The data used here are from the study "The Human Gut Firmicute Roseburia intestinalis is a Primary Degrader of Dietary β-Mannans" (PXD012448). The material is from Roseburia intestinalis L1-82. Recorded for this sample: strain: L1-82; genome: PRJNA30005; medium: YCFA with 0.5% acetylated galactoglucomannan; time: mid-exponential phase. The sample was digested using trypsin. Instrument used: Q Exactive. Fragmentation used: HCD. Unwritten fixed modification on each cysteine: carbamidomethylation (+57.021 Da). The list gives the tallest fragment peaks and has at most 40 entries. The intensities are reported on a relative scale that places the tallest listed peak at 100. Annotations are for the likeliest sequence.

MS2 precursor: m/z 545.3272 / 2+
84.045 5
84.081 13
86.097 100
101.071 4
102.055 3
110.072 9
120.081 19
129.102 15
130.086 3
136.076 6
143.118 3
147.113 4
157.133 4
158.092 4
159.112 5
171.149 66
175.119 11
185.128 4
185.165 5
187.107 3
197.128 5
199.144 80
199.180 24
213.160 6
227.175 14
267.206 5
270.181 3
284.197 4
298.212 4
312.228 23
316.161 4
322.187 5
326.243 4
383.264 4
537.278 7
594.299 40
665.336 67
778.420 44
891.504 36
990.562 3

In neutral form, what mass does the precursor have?
It is 1088.640 Da, since (m/z − 1.00728) × 2 gives that value.

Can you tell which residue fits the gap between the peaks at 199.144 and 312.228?
Subtraction gives 113.084, which matches the residue mass of leucine or isoleucine (L/I) (113.084).

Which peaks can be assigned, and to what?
{"175.119": "y1+", "537.278": "y5+", "594.299": "y6+", "665.336": "y7+", "778.420": "y8+", "891.504": "y9+", "199.144": "b2+", "312.228": "b3+", "158.092": "y1-NH3+", "316.161": "y3-NH3+", "171.149": "a2+", "157.133": "int(LA-CO)", "185.128": "int(LA)", "185.165": "int(VI-CO)", "199.180": "int(IL-CO)", "213.160": "int(VI)", "227.175": "int(IL)", "298.212": "int(ILA)", "326.243": "int(VIL)", "86.097": "immonium L/I", "120.081": "immonium F"}

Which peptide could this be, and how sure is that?
  VVILAGGFGTR (prob. 99%)

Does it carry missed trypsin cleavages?
Missed cleavages: none.

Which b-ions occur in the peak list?
b2 and b3.

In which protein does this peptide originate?
Glucose-1-phosphate cytidylyltransferase (rfbF, C7G9D9), residues 3 to 13.

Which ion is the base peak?
At m/z 86.097: immonium L/I, corresponding to the immonium ion of leucine or isoleucine.